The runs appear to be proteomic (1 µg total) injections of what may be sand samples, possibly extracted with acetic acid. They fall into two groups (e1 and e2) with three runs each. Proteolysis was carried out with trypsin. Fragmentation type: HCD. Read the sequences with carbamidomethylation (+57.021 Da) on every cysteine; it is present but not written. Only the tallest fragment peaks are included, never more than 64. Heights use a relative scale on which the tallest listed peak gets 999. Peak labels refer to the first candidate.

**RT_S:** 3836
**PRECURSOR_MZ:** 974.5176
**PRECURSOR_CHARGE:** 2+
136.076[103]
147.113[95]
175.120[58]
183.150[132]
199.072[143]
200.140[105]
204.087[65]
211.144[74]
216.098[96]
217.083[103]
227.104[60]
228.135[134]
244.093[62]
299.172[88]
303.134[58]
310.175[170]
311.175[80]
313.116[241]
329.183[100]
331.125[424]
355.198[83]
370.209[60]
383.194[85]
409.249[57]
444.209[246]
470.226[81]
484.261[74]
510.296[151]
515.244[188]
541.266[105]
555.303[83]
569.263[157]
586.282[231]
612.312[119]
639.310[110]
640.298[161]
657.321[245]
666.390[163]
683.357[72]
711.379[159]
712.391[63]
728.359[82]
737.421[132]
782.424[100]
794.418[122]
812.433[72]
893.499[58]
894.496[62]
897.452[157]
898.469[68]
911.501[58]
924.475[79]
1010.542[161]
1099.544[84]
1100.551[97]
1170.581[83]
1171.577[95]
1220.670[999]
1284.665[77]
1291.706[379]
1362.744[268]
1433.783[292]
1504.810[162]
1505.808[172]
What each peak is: 1220.670 (y_11), 331.125 (b_3), 1291.706 (y_12), 1433.783 (y_14), 1362.744 (y_13), 444.209 (b_4), 657.321 (b_7), 313.116 (b_3-H2O), 586.282 (b_6), 515.244 (b_5), 1505.808 (y_15+i), 310.175 (y_2), 666.390 (y_6), 1504.810 (y_15), 1010.542 (y_9), 640.298 (b_7-NH3), 897.452 (y_8), 569.263 (b_6-NH3), 510.296 (y_4), 199.072 (b_2-H2O), 228.135 (internal NL), 183.150 (internal PI-CO), 737.421 (y_7), 639.310 (b_7-H2O), 200.140 (internal NL-CO), 136.076 (immonium Y), 217.083 (b_2), 329.183 (internal TNL), 216.098 (internal TN), 147.113 (y_1), 299.172 (internal NLA), 728.359 (b_8), 484.261 (internal PILC), 211.144 (internal PI), 370.209 (internal NLAA), 303.134 (a_3), 409.249 (y_3)
Candidate: DTNLAAAAPILCAGVTVYK 99%
PTMs: only the fixed ones | Calculated monoisotopic mass: 1947.0135 Da | Mass error: +3.6 ppm | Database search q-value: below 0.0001